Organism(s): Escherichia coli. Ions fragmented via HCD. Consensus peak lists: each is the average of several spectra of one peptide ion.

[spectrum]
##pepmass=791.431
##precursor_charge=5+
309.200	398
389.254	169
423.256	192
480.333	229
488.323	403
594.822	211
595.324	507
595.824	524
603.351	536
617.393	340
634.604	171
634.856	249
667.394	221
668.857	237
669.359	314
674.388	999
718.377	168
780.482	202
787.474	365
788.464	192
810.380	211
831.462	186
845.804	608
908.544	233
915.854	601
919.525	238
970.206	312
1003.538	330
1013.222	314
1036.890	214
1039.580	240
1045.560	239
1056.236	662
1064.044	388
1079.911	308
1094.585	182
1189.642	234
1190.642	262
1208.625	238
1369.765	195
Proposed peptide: RPLLHVETPPREVLEALANERNPLYEEIADVTIR, probability 0.90
Mods: none; Bonds covered: 14 of 33; Order not shown by the fragments: R1-L4, T8-A16, L17-N22, P23-L24, T32-R34
Annotated peaks:
* 674.388 = y6
* 1056.236 = b27+++
* 845.804 = b22+++
* 915.854 = b24+++
* 603.351 = y5
* 488.323 = y4
* 309.200 = b5++
* 787.474 = y7
* 617.393 = b5
* 1013.222 = b26+++
* 970.206 = b25+++
* 1079.911 = y28+++
* 1045.560 = y9
* 1208.625 = y10
* 919.525 = b16++
* 480.333 = b4
* 1036.890 = y27+++
* 423.256 = b7++
* 788.464 = y7 isotope
* 389.254 = y3